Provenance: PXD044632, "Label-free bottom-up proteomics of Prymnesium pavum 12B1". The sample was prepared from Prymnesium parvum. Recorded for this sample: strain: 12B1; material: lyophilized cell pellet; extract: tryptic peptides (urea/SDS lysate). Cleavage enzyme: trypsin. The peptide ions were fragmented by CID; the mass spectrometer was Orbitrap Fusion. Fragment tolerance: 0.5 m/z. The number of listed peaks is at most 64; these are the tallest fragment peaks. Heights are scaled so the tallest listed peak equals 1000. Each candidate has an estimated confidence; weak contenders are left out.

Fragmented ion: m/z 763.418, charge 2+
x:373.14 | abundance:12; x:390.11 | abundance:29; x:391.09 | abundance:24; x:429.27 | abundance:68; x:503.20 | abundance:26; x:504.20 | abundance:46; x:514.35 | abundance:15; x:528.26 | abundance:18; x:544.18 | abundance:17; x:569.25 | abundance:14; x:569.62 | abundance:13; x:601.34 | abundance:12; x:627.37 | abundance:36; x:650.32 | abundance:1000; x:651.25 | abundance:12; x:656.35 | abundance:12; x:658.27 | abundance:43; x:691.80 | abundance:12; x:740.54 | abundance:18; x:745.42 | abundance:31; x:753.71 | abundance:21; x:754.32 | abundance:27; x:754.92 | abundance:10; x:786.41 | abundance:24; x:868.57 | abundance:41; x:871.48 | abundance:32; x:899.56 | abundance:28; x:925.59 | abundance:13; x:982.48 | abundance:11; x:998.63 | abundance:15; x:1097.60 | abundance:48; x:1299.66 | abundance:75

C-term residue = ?
Lysine [K].

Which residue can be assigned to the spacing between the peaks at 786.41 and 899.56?
Difference 113.15, in line with leucine or isoleucine (L/I) (residue mass 113.08).

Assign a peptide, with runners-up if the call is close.
IIPGFVIQGGDPNAK - 99%

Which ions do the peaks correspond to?
y13^2+ 650.32, y13 1299.66, y4 429.27, b11 1097.60, y7 658.27, b8 868.57, b6 627.37, y9 899.56, prec-H2O^2+ 754.32, y8 786.41, b7 740.54, b9 925.59, y6 601.34